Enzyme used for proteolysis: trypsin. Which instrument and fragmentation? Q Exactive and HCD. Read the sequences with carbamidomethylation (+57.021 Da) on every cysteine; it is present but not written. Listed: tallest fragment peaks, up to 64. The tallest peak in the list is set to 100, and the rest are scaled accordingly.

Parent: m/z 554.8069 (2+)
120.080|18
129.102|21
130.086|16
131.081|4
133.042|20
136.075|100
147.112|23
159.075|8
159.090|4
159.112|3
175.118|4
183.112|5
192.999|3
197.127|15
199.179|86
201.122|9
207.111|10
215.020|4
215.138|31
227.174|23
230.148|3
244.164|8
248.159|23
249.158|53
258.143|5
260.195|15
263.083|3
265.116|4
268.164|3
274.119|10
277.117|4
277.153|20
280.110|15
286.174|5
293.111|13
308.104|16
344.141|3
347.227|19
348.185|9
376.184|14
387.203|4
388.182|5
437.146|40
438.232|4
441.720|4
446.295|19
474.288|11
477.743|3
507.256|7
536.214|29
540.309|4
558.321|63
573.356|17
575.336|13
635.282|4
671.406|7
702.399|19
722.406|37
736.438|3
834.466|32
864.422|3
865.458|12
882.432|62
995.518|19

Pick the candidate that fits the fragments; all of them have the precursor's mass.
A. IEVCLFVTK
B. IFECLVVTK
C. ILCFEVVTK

Choose C, ILCFEVVTK.

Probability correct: 0.99
Fragment assignments: 120.08 [Imm-F] | 129.10 [y1-H2O] | 130.09 [y1-NH3] | 133.04 [Imm-C(cam)] | 147.11 [y1] | 183.11 [int VT-H2O] | 199.18 [a2] | 201.12 [int VT] | 215.14 [y4-NH3++] | 227.17 [b2] | 230.15 [y2-H2O] | 248.16 [y2] | 274.12 [int LC] | 277.12 [int FE] | 280.11 [int CF-CO] | 308.10 [int CF] | 347.23 [y3] | 376.18 [int FEV] | 387.20 [b3] | 437.15 [int CFE] | 441.72 [y7++] | 446.30 [y4] | 536.21 [int CFEV] | 575.34 [y5] | 722.41 [y6] | 864.42 [y7-H2O] | 882.43 [y7] | 995.52 [y8]